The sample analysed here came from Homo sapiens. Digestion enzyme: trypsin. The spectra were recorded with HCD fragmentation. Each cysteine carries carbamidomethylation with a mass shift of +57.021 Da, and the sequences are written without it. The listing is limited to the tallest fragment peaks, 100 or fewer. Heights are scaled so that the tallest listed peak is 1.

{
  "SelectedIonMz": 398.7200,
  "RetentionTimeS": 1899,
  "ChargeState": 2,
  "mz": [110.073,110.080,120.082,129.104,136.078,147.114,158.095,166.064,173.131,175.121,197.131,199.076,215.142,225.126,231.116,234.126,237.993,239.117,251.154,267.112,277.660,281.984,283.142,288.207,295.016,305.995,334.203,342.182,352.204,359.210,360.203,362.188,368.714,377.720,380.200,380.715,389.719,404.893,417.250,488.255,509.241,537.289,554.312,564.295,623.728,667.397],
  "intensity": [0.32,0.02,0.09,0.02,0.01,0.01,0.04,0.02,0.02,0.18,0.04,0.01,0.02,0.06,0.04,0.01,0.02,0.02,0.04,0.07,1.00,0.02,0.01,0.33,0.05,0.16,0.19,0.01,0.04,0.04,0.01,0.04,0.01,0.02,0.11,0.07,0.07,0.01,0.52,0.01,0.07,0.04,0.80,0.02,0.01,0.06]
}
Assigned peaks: y1 +R (175.121), y2 +L (288.207), y3 +E (417.250), y4 +H (554.312), y4++ (277.660), y5 +I (667.397), y5++ (334.203), b3 +[Acetyl]-SIH (380.200), b4 +E (509.241), y1-NH3 (158.095), y4-NH3 (537.289), b2-H2O (225.126), b3-H2O (362.188), a2 (215.142), a3 (352.204), prec-H2O++ (389.719), HE-CO internal (239.117), IH internal (251.154), HE internal (267.112), immonium H (110.073)
Leading candidate: [Acetyl]-SIHELR
Probability: 99%
PTMs: acetylation on the N-terminus | Molecular formula: C34H57N11O11 | Theoretical neutral mass: 795.4239 Da | Intensity explained: 84% | Protein's organism: Homo sapiens | Measured neutral mass: 795.425 Da | Order not shown by the fragments: none